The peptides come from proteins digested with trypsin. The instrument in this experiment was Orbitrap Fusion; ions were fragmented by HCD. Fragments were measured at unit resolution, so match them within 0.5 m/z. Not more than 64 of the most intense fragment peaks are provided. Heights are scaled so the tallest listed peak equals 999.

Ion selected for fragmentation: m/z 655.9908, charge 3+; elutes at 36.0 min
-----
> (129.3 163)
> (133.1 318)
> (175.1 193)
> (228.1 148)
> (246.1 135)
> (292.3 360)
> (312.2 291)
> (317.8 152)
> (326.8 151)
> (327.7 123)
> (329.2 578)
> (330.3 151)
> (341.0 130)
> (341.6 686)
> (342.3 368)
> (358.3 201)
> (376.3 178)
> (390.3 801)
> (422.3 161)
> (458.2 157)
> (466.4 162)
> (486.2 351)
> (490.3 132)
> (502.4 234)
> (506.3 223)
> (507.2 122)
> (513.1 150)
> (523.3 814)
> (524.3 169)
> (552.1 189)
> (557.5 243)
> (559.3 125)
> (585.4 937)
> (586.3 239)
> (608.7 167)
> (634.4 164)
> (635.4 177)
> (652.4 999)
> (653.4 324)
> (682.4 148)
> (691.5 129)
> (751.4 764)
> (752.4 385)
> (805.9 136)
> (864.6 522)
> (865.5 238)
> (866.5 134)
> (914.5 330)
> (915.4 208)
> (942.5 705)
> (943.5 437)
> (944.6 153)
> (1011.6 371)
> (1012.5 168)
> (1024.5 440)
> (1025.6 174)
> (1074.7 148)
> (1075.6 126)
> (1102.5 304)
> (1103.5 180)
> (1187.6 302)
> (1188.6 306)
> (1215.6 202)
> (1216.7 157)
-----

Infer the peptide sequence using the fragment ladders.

The precursor m/z of 655.9908 at charge 3+ translates to a neutral mass of 1964.951 Da.

y ions in order from the C-terminus, measured from water plus a proton (19.018):
y1 175.1: +156.1 = R
y3 329.2: +154.1 = tentatively G + P, order unknown
y4 466.4: +137.2 = H
y5 523.3: +56.9 = G
y6 652.4: +129.1 = E
y7 751.4: +99.0 = V
y8 864.6: +113.2 = L/I
y9 1024.5: +159.9 = C(+57.02)
y10 1187.6: +163.1 = Y
Taking the last y ion from MH+ leaves 778.4 = a stretch that the mass alone does not identify

Reading the b ions from the N-terminus, with a proton (1.007) as the start:
b? 486.2: +485.2 = a stretch that the mass alone does not identify
b? 585.4: +99.2 = V
b? 682.4: +97.0 = P
b? 942.5: +260.1 = tentatively E + M, or F + L/I, or L/I + M(+15.99), or P + Y, order unknown
b? 1102.5: +160.0 = C(+57.02)
b? 1215.6: +113.1 = L/I

The complement of y 1187.6 lies 97.0 from b 682.4: P

These steps get as far as [485.2 Da]VPPYC[Carbamidomethyl]LVEGH[154.1 Da]R, leaving the gaps open. L stands for leucine or isoleucine, which have the same mass.

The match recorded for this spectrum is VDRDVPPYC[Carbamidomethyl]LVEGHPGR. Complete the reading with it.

485.2 = VDRD (calculated 485.223)
154.1 = PG (calculated 154.074)
The peptide's calculated mass is 1964.953 Da.

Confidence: firm
Ion assignments:
175.1	y1
312.2	y3-17
326.8	y6^2
329.2	y3
341.6	b6^2
376.3	y7^2
390.3	b7^2
466.4	y4
486.2	b4
506.3	y5-17
513.1	y9^2
523.3	y5
524.3	y5 13C
552.1	b9^2
585.4	b5
586.3	b5 13C
608.7	b10^2
635.4	y6-17
652.4	y6
653.4	y6 13C
682.4	b6
691.5	y12^2
751.4	y7
752.4	y7 13C
864.6	y8
865.5	y8 13C
942.5	b8
943.5	b8 13C
1024.5	y9
1025.6	y9 13C
1102.5	b9
1103.5	b9 13C
1187.6	y10
1215.6	b10
1216.7	b10 13C